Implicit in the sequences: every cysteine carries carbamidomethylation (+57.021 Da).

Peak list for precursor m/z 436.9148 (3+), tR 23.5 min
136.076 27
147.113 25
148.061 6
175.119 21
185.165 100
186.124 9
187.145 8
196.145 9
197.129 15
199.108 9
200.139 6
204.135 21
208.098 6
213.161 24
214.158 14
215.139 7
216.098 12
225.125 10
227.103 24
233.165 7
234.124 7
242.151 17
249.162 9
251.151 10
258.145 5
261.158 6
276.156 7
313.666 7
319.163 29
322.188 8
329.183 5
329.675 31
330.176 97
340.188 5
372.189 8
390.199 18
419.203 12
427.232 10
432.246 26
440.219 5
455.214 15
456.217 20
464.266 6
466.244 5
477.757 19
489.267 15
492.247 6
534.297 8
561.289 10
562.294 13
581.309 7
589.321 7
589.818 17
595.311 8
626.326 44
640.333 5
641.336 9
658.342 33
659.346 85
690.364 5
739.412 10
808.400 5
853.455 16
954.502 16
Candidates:
  IQLTNIHVNEK, 99%
Molecular formula: C57H97N17O18; Theoretical neutral mass: 1307.7197 Da; Matched intensity: 27%; Neutral mass: 1307.723 Da
Assignments:
626.326 y5
147.113 y1
477.757 y8++
390.199 y3
242.151 b2
589.818 y10-NH3++
954.502 y8
853.455 y7
489.267 y4
214.158 a2
225.125 b2-NH3
739.412 y6
427.232 y7++
534.297 y9++
372.189 y3-H2O
276.156 y2
589.321 y10-H2O++
313.666 y5++
464.266 int NIHV
329.183 int LTN
258.145 y2-H2O
466.244 int TNIH

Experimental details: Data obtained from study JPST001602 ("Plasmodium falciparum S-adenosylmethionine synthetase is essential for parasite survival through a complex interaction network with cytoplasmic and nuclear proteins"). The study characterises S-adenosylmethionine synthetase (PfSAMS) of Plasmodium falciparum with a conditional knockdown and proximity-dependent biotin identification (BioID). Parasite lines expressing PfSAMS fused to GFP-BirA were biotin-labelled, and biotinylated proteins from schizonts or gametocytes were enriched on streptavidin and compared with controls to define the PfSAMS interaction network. Experimental condition: organism: Plasmodium falciparum; strain: NF54; extract: streptavidin pull-down of biotinylated proteins; method: nanoLC-MS/MS Orbitrap Exploris 480 DDA positive mode. Protein digestion was performed with trypsin. Precursor fragmentation: HCD.